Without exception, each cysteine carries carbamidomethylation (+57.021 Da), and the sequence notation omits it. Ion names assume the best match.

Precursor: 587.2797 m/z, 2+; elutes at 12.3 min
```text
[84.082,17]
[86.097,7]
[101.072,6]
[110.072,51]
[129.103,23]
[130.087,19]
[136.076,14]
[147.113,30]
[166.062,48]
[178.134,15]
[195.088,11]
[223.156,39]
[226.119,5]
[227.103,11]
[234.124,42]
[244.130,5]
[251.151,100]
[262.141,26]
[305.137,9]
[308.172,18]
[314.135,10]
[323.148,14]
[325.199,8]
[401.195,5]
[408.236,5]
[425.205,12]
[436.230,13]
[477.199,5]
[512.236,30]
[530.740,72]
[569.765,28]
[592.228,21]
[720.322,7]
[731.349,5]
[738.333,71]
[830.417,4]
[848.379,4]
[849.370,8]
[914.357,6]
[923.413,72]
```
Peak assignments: immonium K-NH3 = 84.08, immonium L/I = 86.10, immonium Q = 101.07, immonium H = 110.07, y1-H2O = 129.10, y1-NH3 = 130.09, immonium Y = 136.08, y1 = 147.11, HG internal = 195.09, a2 = 223.16, QP internal = 226.12, PE internal = 227.10, y2-H2O = 244.13, b2 = 251.15, y2 = 262.14, b3 = 308.17, PES internal = 314.14, HGQ internal = 323.15, a4 = 408.24, y3 = 425.21, b4 = 436.23, PESY internal = 477.20, y4 = 512.24, y9^2 = 530.74, PESYD internal = 592.23, y6-H2O = 720.32, b7-H2O = 731.35, y6 = 738.33, y7-H2O = 848.38, y7-NH3 = 849.37, y8 = 923.41
Proposed peptides:
1. LHGQPESYDK (99%)
Formula: C51H76N14O18
Calculated monoisotopic mass: 1172.5462 Da
Precursor mass error: -1.2 ppm
Backbone bonds with an ion: 8 of 9
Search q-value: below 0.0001
Protein match: calcium/calmodulin-dependent protein kinase (FUG_LOCUS477335, A0A4E9EI19)
Residues: 10-19
Species: Gibberella zeae
Observed mass: 1172.545 Da

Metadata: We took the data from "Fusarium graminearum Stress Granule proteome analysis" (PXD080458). The analysed material came from Fusarium graminearum. Proteins were cut into peptides with trypsin. Spectra were acquired on Q Exactive.